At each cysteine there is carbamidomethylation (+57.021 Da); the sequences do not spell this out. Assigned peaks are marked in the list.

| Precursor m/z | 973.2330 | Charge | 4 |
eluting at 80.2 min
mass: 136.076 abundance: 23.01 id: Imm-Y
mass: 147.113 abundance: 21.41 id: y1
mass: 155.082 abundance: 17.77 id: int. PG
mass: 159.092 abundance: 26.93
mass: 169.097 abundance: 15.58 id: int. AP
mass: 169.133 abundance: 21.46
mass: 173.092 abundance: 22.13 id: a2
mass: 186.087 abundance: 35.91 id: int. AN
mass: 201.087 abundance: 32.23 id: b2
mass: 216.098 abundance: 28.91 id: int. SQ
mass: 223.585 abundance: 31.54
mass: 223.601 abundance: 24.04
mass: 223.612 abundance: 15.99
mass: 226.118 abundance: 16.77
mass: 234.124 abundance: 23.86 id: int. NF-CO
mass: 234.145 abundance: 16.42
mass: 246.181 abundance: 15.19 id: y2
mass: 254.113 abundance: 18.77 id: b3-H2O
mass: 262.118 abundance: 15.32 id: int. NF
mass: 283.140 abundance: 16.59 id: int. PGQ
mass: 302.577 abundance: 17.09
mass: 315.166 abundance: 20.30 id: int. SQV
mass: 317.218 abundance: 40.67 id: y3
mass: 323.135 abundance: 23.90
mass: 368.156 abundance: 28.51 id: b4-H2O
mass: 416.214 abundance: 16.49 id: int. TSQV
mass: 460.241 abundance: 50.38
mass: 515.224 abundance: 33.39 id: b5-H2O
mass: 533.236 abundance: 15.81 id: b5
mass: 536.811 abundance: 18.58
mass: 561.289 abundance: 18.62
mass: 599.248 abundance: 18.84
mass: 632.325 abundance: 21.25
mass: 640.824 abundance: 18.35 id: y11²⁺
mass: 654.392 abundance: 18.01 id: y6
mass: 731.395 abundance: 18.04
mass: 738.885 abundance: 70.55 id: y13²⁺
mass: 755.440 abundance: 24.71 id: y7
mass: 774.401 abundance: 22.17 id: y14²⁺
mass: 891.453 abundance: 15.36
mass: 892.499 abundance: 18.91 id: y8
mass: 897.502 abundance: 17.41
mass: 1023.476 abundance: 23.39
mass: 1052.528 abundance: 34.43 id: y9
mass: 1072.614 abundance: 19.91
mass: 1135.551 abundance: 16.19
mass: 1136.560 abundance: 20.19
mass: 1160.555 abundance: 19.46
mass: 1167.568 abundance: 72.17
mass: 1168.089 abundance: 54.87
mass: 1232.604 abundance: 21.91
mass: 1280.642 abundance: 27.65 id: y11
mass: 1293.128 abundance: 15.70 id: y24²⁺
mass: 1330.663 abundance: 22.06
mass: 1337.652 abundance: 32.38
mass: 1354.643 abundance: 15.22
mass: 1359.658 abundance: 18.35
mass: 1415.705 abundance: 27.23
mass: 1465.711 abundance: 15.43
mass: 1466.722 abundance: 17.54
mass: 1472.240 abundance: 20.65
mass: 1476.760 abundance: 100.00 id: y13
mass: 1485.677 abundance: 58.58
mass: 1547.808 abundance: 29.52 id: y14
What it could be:
#1 EAANFTSQVIIMNHPGQIGNGYAPVLDCHTSHIAVK (90%)
PTMs: only the fixed ones
Molecular formula: C170H265N49O52S2
Error: -0.3 ppm
Share of listed intensity explained: 49%
Cleavages seen: 13 of 35
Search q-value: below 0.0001
Observed mass: 3888.903 Da
Residues whose order the peaks leave open: E1-A2, A3-F5, T6-M12, N13-Y22, P24-V25, L26-D27, S31-I33

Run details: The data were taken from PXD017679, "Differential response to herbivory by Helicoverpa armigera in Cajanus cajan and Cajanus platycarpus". The biological source of the sample is Cajanus cajan. Conditions of this sample: material: leaf. For digestion, trypsin was used. Instrument for these spectra: Q Exactive HF.